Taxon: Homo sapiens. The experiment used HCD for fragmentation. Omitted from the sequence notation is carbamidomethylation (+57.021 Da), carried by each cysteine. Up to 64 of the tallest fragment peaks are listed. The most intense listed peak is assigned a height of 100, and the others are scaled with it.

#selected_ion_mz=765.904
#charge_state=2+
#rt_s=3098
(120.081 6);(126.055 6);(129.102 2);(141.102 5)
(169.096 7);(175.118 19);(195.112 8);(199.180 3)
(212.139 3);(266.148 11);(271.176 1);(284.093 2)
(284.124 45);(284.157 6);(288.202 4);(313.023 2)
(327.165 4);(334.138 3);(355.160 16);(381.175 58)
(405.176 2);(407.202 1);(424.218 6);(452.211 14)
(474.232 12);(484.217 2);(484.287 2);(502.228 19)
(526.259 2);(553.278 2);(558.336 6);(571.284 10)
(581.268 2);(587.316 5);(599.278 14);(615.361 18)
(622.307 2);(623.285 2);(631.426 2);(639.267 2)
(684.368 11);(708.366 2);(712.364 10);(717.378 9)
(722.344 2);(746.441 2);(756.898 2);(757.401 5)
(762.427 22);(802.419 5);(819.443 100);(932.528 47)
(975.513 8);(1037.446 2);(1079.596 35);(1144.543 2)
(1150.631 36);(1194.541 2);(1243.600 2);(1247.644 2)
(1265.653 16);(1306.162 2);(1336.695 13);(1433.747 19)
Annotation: 819.443: y8, 381.175: b4, 932.528: y9, 284.124: internal PAD, 1150.631: y11, 1079.596: y10, 762.427: y7, 1433.747: y14, 175.118: y1, 502.228: internal PADAF, 615.361: y6, 355.160: internal PADA, 1265.653: y12, 599.278: b6, 452.211: b5, 1336.695: y13, 684.368: a7, 266.148: b3, 712.364: b7, 571.284: a6, 717.378: y14++, 195.112: b2, 169.096: internal PA, 120.081: F immonium, 424.218: a5, 558.336: y5, 802.419: y8-NH3, 141.102: internal PA-CO, 288.202: y2, 334.138: internal DAF, 1144.543: b12, 708.366: y14-H2O++, 756.898: parent-H2O++, 581.268: b6-H2O, 484.287: y4-NH3, 1243.600: b13, 1247.644: y12-H2O, 405.176: internal ADAF, 271.176: y2-NH3
Sequence: PPADAFIGFGGNVIR, probability 99%
Mods: none
Elemental formula: C71H107N19O19
From protein: Phosphoserine phosphatase (PSPH, P78330)
Protein positions: 188-202
Observed mass: 1529.793 Da